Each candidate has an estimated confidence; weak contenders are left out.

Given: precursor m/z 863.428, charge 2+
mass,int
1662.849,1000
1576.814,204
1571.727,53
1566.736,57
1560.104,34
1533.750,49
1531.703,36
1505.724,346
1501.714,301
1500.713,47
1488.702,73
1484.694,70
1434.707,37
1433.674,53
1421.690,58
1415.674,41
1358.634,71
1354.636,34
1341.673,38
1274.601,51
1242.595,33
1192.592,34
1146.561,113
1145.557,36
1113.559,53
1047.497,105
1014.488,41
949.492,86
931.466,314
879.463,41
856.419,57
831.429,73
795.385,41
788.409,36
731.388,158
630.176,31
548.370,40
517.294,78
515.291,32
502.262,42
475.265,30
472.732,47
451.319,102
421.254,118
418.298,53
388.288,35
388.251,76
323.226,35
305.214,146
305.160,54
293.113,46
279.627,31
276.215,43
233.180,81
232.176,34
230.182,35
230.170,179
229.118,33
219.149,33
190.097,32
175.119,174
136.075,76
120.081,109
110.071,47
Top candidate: (+304.21)-M(+15.99)EVDFAYEVFR
Match probability: 99%
Mods: a TMTpro tag on the N-terminus and oxidation on M1; Calculated monoisotopic mass: 1724.8404 Da; Share of listed intensity explained: 26%; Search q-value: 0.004; Protein's organism: Mus musculus; Observed mass: 1724.841 Da
What each peak is: 120.08 (F immonium), 136.08 (Y immonium), 175.12 (y1+), 305.16 (y2-NH3+), 305.21 (cleaved tag), 421.25 (y3+), 517.29 (b2-CH4SO+), 731.39 (b4-CH4SO+), 795.39 (b4+), 831.43 (p-CH4SO++), 931.47 (y7+), 949.49 (b6-CH4SO+), 1145.56 (y9+), 1274.60 (y10+)

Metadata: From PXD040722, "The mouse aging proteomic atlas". Sample origin: Mus musculus. Sample details: strain: C57BL/6J; genotype: wild type; mixed in run: ages 6, 15, 24 and 30 months. The digestion used trypsin. Mass spectrometer used: Orbitrap Fusion Lumos.